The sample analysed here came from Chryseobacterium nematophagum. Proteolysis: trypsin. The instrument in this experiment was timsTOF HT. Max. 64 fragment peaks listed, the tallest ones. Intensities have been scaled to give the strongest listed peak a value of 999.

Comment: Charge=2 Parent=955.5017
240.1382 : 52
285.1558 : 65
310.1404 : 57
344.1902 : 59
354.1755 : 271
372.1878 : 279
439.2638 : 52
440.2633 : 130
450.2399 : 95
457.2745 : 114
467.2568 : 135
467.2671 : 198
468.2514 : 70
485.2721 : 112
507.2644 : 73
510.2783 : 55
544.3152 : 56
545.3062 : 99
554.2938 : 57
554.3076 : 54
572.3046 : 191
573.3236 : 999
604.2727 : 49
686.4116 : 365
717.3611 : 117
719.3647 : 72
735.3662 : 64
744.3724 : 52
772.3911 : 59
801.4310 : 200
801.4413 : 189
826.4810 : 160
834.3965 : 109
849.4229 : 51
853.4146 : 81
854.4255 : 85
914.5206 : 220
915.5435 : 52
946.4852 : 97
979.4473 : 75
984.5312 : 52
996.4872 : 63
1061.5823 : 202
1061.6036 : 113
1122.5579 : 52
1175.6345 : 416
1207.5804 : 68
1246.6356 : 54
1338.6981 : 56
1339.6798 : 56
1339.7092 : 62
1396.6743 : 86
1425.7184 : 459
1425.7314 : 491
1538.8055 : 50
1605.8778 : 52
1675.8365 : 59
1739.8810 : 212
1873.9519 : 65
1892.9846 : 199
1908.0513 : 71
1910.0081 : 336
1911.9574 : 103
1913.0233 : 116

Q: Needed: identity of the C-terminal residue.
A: The residue is lysine (K).

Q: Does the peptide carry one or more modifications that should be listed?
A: Yes, report deamidation on N11.

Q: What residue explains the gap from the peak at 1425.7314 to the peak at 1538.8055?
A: Gap 113.0741: leucine or isoleucine (L/I), residue mass 113.0841.

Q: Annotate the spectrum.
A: 573.3236: y5+, 686.4116: y6+, 801.4310: y7+, 914.5206: y8+, 1061.5823: y9+, 1175.6345: y10+, 1338.6981: y11+, 1425.7314: y12+, 1538.8055: y13+, 1739.8810: y15+, 285.1558: b3+, 372.1878: b4+, 485.2721: b5+, 572.3046: b6+, 735.3662: b7+, 849.4229: b8+, 996.4872: b9+, 354.1755: b4-H2O+, 467.2568: b5-H2O+, 468.2514: b5-NH3+, 554.2938: b6-H2O+, 717.3611: b7-H2O+, 979.4473: b9-NH3+, 1207.5804: b11-NH3+, 344.1902: a4+, 457.2745: a5+, 946.4852: precursor-H2O++, 1339.7092: y11+ isotope

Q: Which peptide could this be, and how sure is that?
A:
1. GINSISYNFLN[Deamidated]LPSEIK (prob. 99%)

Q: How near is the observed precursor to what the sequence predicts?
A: We calculate m/z 955.4989, so the error is +2.9 ppm.